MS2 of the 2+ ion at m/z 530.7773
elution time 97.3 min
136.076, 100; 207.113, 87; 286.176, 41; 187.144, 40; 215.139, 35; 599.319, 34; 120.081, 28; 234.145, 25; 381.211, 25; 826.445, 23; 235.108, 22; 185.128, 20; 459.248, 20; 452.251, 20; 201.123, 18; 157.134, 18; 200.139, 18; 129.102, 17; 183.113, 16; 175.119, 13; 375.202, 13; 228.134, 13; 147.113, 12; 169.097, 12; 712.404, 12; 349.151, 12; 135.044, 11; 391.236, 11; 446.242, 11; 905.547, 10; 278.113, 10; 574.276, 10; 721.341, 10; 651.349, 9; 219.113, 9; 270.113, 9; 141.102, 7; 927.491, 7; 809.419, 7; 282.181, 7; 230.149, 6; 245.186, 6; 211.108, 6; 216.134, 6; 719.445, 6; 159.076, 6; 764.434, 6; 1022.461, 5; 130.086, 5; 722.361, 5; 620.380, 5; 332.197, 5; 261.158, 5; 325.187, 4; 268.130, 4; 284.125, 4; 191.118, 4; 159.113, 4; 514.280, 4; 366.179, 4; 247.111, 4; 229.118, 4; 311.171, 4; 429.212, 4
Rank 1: AYNIFAFSK [0.99]
Elemental formula: C52H73N11O13; Calculated mass: 1059.5389 Da; Matched intensity: 56%; Backbone bonds with an ion: 7 of 8; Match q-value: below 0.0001; Organism: Helicobacter cinaedi
Peak labels: immonium F (120.081) | y1-18 (129.102) | y1-17 (130.086) | immonium Y (136.076) | y1 (147.113) | int. FA-28 (191.118) | int. NI-28 (200.139) | a2 (207.113) | y2-18 (216.134) | int. FA (219.113) | int. NI (228.134) | y2 (234.145) | b2 (235.108) | int. IF (261.158) | int. YN (278.113) | int. IFA (332.197) | b3 (349.151) | int. FAF (366.179) | int. NIF (375.202) | y3 (381.211) | int. NIFA (446.242) | y4 (452.251) | y5 (599.319) | y6 (712.404) | y7-17 (809.419) | y7 (826.445)

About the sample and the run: Sample origin: Helicobacter cinaedi CCUG 18818 = ATCC BAA-847. Bacterial cells lysed in SDS/urea, reduced with DTT, alkylated with iodoacetamide, trypsin digested, StageTip desalted; nanoLC on 50 cm C18 column, Q Exactive HF-X DDA top-15 HCD; Mascot and X! Tandem search. enzyme=trypsin.